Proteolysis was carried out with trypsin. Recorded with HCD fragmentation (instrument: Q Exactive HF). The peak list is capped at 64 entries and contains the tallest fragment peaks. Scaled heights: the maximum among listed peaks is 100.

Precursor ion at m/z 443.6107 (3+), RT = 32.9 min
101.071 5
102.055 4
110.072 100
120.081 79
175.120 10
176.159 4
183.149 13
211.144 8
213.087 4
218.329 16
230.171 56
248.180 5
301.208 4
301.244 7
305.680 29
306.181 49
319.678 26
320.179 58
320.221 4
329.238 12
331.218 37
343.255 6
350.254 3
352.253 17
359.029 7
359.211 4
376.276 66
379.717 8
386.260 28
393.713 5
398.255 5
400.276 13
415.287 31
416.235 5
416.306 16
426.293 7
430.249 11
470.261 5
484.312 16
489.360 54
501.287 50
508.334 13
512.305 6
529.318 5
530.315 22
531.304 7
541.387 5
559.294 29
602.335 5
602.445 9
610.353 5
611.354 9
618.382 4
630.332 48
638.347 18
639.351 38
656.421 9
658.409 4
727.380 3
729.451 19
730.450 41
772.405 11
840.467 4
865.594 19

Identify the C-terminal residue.
It is lysine (K).

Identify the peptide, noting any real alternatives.
(tmt)-EAEAPILK(tmt) [99%]

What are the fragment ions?
102.055 [immonium E], 230.171 [tag ion], 331.218 [a1], 350.254 [y4²⁺], 359.211 [b1], 376.276 [y1], 430.249 [b2], 489.360 [y2], 531.304 [a3], 559.294 [b3], 602.335 [a4], 602.445 [y3], 630.332 [b4], 727.380 [b5], 840.467 [b6]

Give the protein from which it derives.
Apoptotic chromatin condensation inducer in the nucleus (Acin1, E9PST5), residues 295 to 302.

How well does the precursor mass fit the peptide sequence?
A theoretical m/z of 443.6112 puts the error at -1.1 ppm.